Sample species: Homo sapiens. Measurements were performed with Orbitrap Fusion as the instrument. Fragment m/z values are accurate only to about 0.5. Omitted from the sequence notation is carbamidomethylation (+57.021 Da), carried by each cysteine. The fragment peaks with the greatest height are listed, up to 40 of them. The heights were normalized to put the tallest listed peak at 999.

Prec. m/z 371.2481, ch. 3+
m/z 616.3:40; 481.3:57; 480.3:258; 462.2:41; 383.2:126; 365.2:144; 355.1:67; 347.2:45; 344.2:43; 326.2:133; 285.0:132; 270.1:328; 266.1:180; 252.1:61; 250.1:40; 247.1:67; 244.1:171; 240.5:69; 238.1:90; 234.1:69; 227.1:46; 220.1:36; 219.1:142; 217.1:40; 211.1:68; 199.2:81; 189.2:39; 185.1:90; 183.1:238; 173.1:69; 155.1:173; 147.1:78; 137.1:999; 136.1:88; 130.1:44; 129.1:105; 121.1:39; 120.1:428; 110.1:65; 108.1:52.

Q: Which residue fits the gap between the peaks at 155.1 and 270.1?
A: Delta = 115.0; match: aspartate (D) (residue mass 115.0).

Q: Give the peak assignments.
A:
- y(1) +K[+8.0142], 155.1
- y(2) +D, 270.1
- y(4) +PI, 480.3
- y(5) +K[+8.0142], 616.3
- y(8)^3+ +FVI, 326.2
- y(1)-H2O, 137.1
- y(2)-H2O, 252.1
- b(2)-H2O, 266.1
- y(6)^3+ or b(6)^3+, 244.1
- y(3) or b(3), 383.2
- immonium F, 120.1
- y(4) isotope, 481.3

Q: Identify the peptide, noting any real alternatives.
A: {"K[+8.0142]FVIK[+8.0142]PIDK[+8.0142]": "very high"}

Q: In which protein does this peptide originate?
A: Moesin (MSN, P26038), residues 254 to 262 (not unique: other genes encoding it, 2).

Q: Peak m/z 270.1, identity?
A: What appears at m/z 270.1 is y(2), namely the last 2 residues (DK), charge 1+.

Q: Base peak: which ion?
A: Peak m/z 137.1 -> y(1)-H2O: the last residue (K), charge 1+ after loss of water.

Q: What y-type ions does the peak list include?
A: y1, y2, y4, y5 and y8.